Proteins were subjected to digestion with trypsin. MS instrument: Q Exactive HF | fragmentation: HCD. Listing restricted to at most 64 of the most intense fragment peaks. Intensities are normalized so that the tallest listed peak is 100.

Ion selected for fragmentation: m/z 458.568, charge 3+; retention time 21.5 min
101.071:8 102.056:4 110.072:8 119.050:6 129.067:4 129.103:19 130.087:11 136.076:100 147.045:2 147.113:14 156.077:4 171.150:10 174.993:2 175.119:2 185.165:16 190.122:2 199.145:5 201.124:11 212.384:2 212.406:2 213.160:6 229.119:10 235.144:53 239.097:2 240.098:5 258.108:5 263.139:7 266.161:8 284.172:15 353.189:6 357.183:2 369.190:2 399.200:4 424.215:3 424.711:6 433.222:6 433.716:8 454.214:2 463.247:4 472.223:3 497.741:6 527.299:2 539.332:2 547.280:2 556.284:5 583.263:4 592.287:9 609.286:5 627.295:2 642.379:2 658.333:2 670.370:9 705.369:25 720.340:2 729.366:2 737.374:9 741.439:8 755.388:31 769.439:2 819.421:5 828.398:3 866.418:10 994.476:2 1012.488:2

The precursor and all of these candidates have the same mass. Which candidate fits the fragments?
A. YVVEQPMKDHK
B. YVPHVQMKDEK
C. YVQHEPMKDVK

YVVEQPMKDHK, candidate A.

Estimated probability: 99%
Annotated peaks:
immonium Q 101.07
immonium E 102.06
immonium H 110.07
y1-H2O 129.10
y1-NH3 130.09
immonium Y 136.08
y1 147.11
int. VV-CO 171.15
int. VV 199.15
int. VE-CO 201.12
int. VE 229.12
a2 235.14
int. EQ-H2O 240.10
int. EQ 258.11
b2 263.14
y2-H2O 266.16
y2 284.17
y6-H2O++ 369.19
y3 399.20
y7-H2O++ 433.22
y7-NH3++ 433.72
int. PMKD 472.22
y8-H2O++ 497.74
y4 527.30
y9-H2O++ 547.28
y9++ 556.28
int. PMKDH 609.29
y5 658.33
y6-H2O 737.37
y6 755.39
y7-NH3 866.42
y8-H2O 994.48
y8 1012.49